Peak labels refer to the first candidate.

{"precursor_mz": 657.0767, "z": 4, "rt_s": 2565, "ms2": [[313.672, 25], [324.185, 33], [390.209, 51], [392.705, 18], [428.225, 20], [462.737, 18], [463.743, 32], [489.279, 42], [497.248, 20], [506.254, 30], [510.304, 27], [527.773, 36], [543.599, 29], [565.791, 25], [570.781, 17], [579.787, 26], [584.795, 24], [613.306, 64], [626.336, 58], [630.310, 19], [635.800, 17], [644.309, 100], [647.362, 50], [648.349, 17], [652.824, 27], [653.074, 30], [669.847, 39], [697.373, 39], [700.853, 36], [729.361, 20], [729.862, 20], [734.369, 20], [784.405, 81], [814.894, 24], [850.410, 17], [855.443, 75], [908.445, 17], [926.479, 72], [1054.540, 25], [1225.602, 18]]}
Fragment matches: 313.67 y5++; 324.19 b7++; 390.21 y3; 392.71 y7++; 428.23 y8++; 462.74 b10++; 463.74 y9++; 489.28 y4; 497.25 b11-H2O++; 506.25 b11++; 510.30 b6; 527.77 y11++; 543.60 b17+++; 570.78 b12-H2O++; 579.79 b12++; 584.80 y12++; 613.31 y13++; 626.34 y5; 635.80 b13-NH3++; 644.31 b13++; 647.36 b7; 652.82 precursor-NH3++++; 653.07 precursor-NH3++++ iso1; 669.85 y14++; 697.37 y6; 700.85 b14++; 729.36 b15++; 729.86 b15++ iso1; 734.37 y15++; 784.41 y7; 814.89 b17++; 850.41 b18++; 855.44 y8; 908.45 y19++; 926.48 y9; 1054.54 y11; 1225.60 y13
Hits:
1. KGGPGLHYGGSFELGNGAAASAHVSQR	99%
Precursor error: -2.5 ppm
Matched intensity: 95%
Backbone bonds with an ion: 18 of 26
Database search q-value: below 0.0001
Precursor neutral mass: 2624.278 Da
Stretches of unproven order: K1-L6, S25-R27

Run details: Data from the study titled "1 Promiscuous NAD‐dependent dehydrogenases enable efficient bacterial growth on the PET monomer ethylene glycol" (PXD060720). Material from Paracoccus denitrificans SD1 was analysed. Recorded for this sample: material: cells. Protein digestion was performed with trypsin. Instrument = Orbitrap Exploris 480; fragmentation = HCD.